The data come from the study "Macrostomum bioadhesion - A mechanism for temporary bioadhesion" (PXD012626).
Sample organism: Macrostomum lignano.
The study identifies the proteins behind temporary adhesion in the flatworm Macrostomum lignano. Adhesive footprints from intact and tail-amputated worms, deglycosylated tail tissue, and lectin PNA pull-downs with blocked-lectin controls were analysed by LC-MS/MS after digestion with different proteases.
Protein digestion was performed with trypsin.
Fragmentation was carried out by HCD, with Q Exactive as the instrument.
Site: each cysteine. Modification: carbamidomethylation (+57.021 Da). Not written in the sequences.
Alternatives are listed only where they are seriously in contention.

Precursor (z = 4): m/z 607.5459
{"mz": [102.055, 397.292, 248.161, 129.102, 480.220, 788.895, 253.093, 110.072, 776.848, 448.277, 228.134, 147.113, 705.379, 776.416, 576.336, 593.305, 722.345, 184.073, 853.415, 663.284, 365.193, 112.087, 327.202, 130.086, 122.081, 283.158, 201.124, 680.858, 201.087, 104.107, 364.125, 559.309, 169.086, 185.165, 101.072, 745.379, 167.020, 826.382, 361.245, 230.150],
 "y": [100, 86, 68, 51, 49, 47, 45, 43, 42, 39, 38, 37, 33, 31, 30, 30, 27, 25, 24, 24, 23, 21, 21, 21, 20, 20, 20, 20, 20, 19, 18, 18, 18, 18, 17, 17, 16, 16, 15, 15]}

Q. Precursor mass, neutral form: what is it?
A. Mass (neutral) 2426.154 Da, computed as (m/z − 1.00728) × 4.

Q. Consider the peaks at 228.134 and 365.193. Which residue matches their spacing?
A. Delta = 137.059; match: histidine (H) (residue mass 137.059).

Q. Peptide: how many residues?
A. Residue count: 21.

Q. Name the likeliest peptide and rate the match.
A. VQHDLEESEERAEVAEQSLTK [firm, 99%]

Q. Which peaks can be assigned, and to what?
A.
| m/z | ion |
|---|---|
| 101.072 | imm(Q) |
| 102.055 | imm(E) |
| 110.072 | imm(H) |
| 112.087 | imm(R-NH3) |
| 129.102 | y1-H2O |
| 130.086 | y1-NH3 |
| 147.113 | y1 |
| 201.087 | int. AE |
| 201.124 | int. SL |
| 228.134 | b2 |
| 230.150 | y2-H2O |
| 248.161 | y2 |
| 253.093 | int. HD |
| 361.245 | y3 |
| 365.193 | b3 |
| 448.277 | y4 |
| 480.220 | b4 |
| 559.309 | y5-NH3 |
| 576.336 | y5 |
| 593.305 | b5 |
| 680.858 | y12²⁺ |
| 705.379 | y6 |
| 722.345 | b6 |
| 745.379 | y13²⁺ |
| 776.416 | y7 |
| 776.848 | b13²⁺ |
| 788.895 | y14²⁺ |
| 826.382 | b14²⁺ |
| 853.415 | y15²⁺ |

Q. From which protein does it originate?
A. Myosin heavy chain (BOX15_Mlig030327g1, A0A267EE99), residues 1896 to 1916 (other genes whose proteins hold it: 4).

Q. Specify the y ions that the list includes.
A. y1, y2, y3, y4, y5, y6, y7, y12, y13, y14 and y15.

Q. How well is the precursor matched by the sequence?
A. The theoretical m/z is 607.5463, which gives an error of -0.7 ppm.